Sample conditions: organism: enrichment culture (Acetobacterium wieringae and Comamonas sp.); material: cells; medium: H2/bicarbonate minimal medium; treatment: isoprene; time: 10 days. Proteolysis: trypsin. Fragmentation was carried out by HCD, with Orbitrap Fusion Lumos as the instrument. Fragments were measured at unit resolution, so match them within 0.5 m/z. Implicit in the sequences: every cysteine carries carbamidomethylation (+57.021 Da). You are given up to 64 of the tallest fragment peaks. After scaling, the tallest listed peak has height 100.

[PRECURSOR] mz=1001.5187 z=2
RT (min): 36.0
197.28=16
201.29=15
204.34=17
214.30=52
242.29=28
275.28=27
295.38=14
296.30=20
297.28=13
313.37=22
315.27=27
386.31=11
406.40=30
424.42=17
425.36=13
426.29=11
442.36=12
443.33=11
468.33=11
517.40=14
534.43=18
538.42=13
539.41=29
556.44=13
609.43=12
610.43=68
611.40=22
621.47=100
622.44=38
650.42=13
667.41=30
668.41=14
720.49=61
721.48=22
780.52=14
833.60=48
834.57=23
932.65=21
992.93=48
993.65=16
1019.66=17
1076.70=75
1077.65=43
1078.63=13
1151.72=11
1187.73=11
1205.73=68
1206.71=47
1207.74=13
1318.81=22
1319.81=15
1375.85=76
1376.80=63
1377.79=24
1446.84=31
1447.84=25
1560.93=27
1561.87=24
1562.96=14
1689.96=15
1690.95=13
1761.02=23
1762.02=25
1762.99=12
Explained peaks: y2 +GK = 204.34, y3 +A = 275.28, y4 +M = 406.40, y5 +Q = 534.43, y6 +S = 621.47, y7 +V = 720.49, y8 +I = 833.60, y9 +V = 932.65, y10 +S = 1019.66, y11 +G = 1076.70, y12 +E = 1205.73, y13 +L = 1318.81, y14 +G = 1375.85, y15 +A = 1446.84, y16 +N = 1560.93, y17 +E = 1689.96, y18 +A = 1761.02, b2 +QI = 242.29, b3 +A = 313.37, b4 +E = 442.36, b5 +N = 556.44, y5-NH3 = 517.40, y12-H2O = 1187.73, b3-H2O = 295.38, b3-NH3 = 296.30, b4-H2O = 424.42, b5-H2O = 538.42, b5-NH3 = 539.41, b6-H2O = 609.43, b6-NH3 = 610.43, b7-NH3 = 667.41, b8-NH3 = 780.52, b12-H2O = 1151.72, a2 = 214.30, p-H2O²⁺ = 992.93, b6-NH3 13C = 611.40, y6 13C = 622.44, b7-NH3 13C = 668.41, y7 13C = 721.48, y8 13C = 834.57, y11 13C = 1077.65, y12 13C = 1206.71, y13 13C = 1319.81, y14 13C = 1376.80, y15 13C = 1447.84, y16 13C = 1561.87, y17 13C = 1690.95, y18 13C = 1762.02
Likeliest peptide: QIAENAGLEGSVIVSQMAGK
P(correct): 0.99
Other contenders: n/a
Mods: none; Precursor mass error: +1.4 ppm; Matched intensity: 86%; Cleavages seen: 17 of 19; Measured neutral mass: 2001.023 Da; Stretches of unproven order: Q1-I2, G19-K20